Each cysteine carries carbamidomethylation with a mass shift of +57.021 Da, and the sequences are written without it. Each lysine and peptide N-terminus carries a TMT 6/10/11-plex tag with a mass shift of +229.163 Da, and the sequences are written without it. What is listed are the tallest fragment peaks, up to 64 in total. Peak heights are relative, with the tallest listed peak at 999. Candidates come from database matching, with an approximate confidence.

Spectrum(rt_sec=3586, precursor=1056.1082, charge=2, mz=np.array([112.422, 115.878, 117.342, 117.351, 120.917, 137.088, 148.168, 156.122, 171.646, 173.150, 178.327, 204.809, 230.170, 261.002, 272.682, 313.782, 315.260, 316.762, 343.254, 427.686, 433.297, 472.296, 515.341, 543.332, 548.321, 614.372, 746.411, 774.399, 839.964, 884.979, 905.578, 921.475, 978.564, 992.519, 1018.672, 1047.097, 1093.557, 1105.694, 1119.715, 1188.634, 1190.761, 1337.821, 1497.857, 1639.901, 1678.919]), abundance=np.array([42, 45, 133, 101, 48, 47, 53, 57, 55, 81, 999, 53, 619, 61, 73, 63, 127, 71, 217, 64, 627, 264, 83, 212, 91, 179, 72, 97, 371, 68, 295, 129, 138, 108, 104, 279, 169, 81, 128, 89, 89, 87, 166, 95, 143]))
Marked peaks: 230.170 = tag ion | 315.260 = a1 | 343.254 = b1 | 433.297 = y2 | 472.296 = b2 | 515.341 = a3 | 543.332 = b3 | 548.321 = y3 | 614.372 = b4 | 746.411 = a5 | 774.399 = b5 | 839.964 = b11(2+) | 884.979 = y12(2+) | 905.578 = y4 | 921.475 = b6 | 992.519 = b7 | 1018.672 = y5 | 1047.097 = p-H2O(2+) | 1093.557 = b8 | 1119.715 = y6 | 1188.634 = b9-H2O | 1190.761 = y7 | 1337.821 = y8 | 1497.857 = y9 | 1639.901 = y11 | 1678.919 = b11
First choice: IEAACFATIKDGK
ID confidence: firm
Could also be: none
Precursor mass error: -2.2 ppm; Matched intensity: 68%; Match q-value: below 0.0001; Protein match: Isocitrate dehydrogenase [NAD] subunit alpha, mitochondrial (IDH3A, P50213); Residues: 327-339; Order not shown by the fragments: G12-K13

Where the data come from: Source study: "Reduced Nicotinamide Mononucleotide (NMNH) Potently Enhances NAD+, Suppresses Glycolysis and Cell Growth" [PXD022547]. Species: Homo sapiens. Experimental condition: material: cultured cells. The protease here was trypsin. Fragmentation was carried out by HCD, with Orbitrap Fusion Lumos as the instrument.